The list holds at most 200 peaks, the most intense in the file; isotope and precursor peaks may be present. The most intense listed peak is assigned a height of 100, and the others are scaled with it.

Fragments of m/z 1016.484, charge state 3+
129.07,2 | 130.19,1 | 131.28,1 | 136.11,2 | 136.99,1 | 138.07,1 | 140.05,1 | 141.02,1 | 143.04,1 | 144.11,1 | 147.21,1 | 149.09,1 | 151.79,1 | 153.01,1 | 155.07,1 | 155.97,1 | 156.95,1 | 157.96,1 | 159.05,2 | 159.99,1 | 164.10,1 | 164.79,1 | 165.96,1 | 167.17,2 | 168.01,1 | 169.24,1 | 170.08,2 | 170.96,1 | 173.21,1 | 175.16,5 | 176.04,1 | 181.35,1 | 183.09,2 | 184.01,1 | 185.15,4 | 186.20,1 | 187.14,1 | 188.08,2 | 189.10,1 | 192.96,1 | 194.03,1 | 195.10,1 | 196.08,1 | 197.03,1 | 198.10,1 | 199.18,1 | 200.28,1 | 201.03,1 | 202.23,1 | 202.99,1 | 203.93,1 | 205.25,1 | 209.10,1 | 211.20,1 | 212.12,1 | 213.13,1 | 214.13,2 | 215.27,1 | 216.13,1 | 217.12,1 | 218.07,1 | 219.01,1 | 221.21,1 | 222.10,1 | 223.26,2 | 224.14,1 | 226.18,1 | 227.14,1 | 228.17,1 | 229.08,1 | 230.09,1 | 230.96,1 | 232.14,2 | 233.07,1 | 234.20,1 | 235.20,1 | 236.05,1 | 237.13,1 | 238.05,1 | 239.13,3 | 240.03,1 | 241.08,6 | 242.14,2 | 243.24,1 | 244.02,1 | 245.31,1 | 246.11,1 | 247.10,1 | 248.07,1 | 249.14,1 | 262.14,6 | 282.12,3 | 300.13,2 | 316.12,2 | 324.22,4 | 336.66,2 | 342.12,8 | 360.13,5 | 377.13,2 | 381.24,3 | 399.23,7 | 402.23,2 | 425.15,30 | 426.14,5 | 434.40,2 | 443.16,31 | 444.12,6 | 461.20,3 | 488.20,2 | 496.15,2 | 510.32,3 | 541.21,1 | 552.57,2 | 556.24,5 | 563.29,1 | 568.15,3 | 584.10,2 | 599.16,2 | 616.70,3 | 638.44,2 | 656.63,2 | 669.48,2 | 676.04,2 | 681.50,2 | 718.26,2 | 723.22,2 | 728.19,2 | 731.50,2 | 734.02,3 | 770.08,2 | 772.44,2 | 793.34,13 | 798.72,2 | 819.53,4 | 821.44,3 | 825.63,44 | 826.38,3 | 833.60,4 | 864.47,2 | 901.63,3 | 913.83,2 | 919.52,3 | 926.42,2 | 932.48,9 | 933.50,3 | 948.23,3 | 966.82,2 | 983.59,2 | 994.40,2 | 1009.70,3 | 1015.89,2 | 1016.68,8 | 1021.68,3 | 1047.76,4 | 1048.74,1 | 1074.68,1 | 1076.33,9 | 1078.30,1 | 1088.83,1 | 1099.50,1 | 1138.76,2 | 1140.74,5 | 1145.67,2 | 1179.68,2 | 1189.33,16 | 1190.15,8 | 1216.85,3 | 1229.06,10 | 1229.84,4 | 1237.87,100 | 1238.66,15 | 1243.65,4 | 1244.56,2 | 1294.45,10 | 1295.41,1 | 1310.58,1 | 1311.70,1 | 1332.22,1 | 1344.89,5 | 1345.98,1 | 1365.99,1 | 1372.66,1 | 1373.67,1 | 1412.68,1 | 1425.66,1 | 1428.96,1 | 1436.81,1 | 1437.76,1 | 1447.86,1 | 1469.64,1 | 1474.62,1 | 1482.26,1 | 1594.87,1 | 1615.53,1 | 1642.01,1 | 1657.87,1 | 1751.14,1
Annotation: 175.16 -> y1 | 282.12 -> y4^2 | 819.53 -> y6 | 932.48 -> y7 | 1243.65 -> y10 | 821.44 -> y13^2 | 1076.33 -> y18^2 | 1140.74 -> y19^2 | 1189.33 -> y20^2 | 793.34 -> y20^3 | 1237.87 -> y21^2 | 825.63 -> y21^3 | 1294.45 -> y22^2 | 1344.89 -> y23^2 | 360.13 -> b3 | 461.20 -> b4 | 241.08 -> b2-18 | 342.12 -> b3-18 | 443.16 -> b4-18 | 556.24 -> b5-18 | 1229.06 -> y21-17^2 or y21-18^2 | 444.12 -> b4-18 M+1 | 933.50 -> y7 M+1 | 1244.56 -> y10 M+1
Candidate: (+42.01)-TDTTLPPEGEAHDRIEPVDIQQEMQR 99%
Calculated monoisotopic mass: 3046.4302 Da
Share of listed intensity explained: 52%
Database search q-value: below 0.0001
Source protein: DNA gyrase subunit A (gyrA, P48354)
Location: 2-27
Organism: Mycolicibacterium smegmatis
Observed mass: 3046.430 Da
Order not shown by the fragments: T1-T3, G9-D13, R14-E16, P17-D19, E23-Q25

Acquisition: This sample is of Mycolicibacterium smegmatis origin. Conditions of this sample: material: whole cells; medium: Middlebrook 7H9; time: mid-exponential phase (OD600 0.8); genotype: wild type. Protease: trypsin. Note that the instrument was Orbitrap Fusion. Expect fragment mass errors of up to 0.5 m/z.